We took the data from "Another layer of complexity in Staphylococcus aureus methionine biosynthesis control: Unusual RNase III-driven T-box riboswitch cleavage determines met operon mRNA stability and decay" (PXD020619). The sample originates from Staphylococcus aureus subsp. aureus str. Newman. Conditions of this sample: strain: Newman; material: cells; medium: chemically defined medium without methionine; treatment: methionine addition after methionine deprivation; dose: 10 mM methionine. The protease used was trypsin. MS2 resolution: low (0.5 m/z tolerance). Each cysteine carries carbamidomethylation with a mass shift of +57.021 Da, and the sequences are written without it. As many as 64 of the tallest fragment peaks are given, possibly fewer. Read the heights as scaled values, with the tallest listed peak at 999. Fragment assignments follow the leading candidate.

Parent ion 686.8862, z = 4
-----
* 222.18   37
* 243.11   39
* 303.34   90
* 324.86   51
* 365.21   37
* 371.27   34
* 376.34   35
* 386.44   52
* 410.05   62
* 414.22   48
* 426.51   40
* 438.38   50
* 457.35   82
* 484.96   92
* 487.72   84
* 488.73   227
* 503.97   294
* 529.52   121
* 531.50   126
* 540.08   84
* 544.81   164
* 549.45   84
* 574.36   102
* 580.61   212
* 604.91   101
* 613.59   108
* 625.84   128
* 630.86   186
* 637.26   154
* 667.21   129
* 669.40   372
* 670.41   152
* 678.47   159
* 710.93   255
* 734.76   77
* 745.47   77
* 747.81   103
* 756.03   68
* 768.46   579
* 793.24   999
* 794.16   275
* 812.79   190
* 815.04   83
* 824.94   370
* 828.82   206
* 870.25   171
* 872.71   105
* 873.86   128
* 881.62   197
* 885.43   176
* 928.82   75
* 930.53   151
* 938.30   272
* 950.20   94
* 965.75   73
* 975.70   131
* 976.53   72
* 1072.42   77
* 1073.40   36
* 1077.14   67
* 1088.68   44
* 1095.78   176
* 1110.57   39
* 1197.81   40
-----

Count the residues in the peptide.
It has 25 residues.

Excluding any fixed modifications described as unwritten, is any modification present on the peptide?
No modifications to list.

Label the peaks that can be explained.
b7^2 (386.44), y9^2 (503.97), y11^2 or y17^3 (625.84), y13^2 (710.93), y14^2 (768.46), b15^2 (812.79), y15^2 (824.94), b16^2 (870.25), y24^3 or y16-H2O^2 (872.71), y16^2 (881.62), y17^2 (938.30)

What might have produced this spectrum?
EKEGLLTVLILDGLEDPHNLGSILR
How sure: secure

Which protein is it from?
Putative TrmH family tRNA/rRNA methyltransferase (NWMN_0494, Q9AGT0), residues 90 to 114.